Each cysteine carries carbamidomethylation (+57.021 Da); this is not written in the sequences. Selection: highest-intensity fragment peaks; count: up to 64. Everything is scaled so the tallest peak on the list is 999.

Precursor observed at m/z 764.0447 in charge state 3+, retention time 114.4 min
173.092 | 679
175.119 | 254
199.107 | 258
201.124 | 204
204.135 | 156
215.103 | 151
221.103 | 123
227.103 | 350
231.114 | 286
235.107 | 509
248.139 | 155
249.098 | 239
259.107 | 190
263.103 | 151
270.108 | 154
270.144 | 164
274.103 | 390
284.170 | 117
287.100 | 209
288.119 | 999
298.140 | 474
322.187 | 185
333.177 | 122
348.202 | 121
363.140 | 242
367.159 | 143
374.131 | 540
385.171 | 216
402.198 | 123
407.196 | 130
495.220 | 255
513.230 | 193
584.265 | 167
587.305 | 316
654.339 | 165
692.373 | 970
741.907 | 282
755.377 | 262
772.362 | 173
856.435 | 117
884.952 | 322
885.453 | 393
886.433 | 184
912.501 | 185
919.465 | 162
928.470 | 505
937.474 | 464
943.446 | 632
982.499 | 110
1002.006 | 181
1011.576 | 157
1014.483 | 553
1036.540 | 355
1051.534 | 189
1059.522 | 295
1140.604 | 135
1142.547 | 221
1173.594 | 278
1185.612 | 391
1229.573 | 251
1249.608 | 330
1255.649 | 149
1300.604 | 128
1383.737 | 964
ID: TADFSGNDVPLHVSVRFDEGK
How sure: 99%
Formula: C100H152N28O34; Calculated monoisotopic mass: 2289.1026 Da; Precursor error: +4.2 ppm; Measured neutral mass: 2289.112 Da; Stretches of unproven order: T1-A2, N7-D8, P10-L11, S14-R16, F17-D18, G20-K21
Peak identities:
b2 173.092
y2 204.135
internal DV 215.103
internal FS 235.107
internal DF 263.103
b3-H2O 270.108
internal GND 287.100
b3 288.119
y5++ 298.140
y3 333.177
internal PLH 348.202
internal SGND 374.131
y10++ 587.305
y12++ 692.373
y13++ 741.907
y15++ 856.435
y16++ 884.952
y16++ isotope 885.453
y8-H2O 919.465
y17++ 928.470
y8 937.474
y18++ 1002.006
y9 1036.540
y19++ 1059.522
y10 1173.594
y12 1383.737

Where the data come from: Species listed for the study: Caenorhabditis elegans and Homo sapiens. The proteins underwent trypsin digestion. Spectra were acquired by HCD fragmentation; the instrument was Q Exactive HF.